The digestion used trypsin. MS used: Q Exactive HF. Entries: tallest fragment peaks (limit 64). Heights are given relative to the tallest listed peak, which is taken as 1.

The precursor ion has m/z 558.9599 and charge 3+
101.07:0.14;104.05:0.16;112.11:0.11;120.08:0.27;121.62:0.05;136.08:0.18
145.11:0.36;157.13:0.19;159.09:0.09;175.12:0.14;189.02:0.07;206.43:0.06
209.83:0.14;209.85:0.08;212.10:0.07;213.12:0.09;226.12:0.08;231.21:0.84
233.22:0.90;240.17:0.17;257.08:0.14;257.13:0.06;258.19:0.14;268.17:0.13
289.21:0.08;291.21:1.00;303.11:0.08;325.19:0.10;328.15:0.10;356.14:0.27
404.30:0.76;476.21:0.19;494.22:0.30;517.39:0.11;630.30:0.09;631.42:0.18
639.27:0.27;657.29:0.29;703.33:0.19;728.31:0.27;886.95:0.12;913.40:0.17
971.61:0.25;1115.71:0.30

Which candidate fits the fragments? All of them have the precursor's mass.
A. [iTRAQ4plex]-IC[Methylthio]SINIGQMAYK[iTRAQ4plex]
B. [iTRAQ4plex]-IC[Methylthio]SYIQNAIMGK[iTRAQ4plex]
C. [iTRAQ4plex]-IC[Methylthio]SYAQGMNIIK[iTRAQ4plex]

Answer: C, [iTRAQ4plex]-IC[Methylthio]SYAQGMNIIK[iTRAQ4plex]. Number of matched b and y ions: 3 for A, 4 for B and 9 for C.

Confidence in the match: secure
Annotation:
- Imm-Q, 101.07
- Imm-M, 104.05
- Imm-Y, 136.08
- whole tag, 145.11
- internal-AQG, 257.13
- b1, 258.19
- y1, 291.21
- internal-GMN, 303.11
- y2, 404.30
- b3-H2O, 476.21
- b3, 494.22
- y3, 517.39
- y4, 631.42
- b4-H2O, 639.27
- b4, 657.29
- b5, 728.31
- b7, 913.40